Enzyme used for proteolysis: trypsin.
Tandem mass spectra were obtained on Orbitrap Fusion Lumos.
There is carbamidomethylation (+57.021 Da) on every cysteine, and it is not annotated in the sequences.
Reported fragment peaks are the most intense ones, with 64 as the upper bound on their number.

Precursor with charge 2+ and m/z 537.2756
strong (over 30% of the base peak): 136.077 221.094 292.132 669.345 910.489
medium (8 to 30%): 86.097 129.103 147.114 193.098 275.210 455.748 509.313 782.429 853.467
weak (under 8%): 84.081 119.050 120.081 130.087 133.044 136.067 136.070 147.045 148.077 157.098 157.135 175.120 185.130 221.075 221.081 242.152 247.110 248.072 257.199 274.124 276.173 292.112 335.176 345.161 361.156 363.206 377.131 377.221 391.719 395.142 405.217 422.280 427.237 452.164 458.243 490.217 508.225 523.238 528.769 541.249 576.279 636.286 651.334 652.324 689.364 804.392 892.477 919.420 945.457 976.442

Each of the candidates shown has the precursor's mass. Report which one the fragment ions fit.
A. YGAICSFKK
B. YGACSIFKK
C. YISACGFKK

A, that is, YGAICSFKK. Totals of matched b and y ions: 15 for A, 12 for B and 5 for C.

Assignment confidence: 0.99
Assignments:
84.081: immonium K-NH3
86.097: immonium L/I
120.081: immonium F
129.103: y1-H2O
130.087: y1-NH3
133.044: immonium C(cam)
136.077: immonium Y
147.114: y1
157.135: AI-CO internal
185.130: AI internal
193.098: a2
221.094: b2
242.152: GAI internal
248.072: CS internal
257.199: y2-H2O
274.124: b3-H2O
275.210: y2
276.173: FK internal
292.132: b3
335.176: y5++
345.161: AIC internal
361.156: ICS internal
363.206: SFK internal
377.131: CSF-H2O internal
377.221: a4
391.719: y6++
395.142: CSF internal
405.217: b4
422.280: y3
427.237: y7++
455.748: y8++
508.225: ICSF internal
509.313: y4
523.238: CSFK internal
528.769: precursor-NH3++
651.334: y5-H2O
652.324: y5-NH3
669.345: y5
782.429: y6
853.467: y7
892.477: y8-H2O
910.489: y8
Probable co-eluting peptide: VGDDLTNADR [z=2] - b2 157.098, y1 175.120, y5 576.279, y6 689.364, y7 804.392, y8 919.420, y9 976.442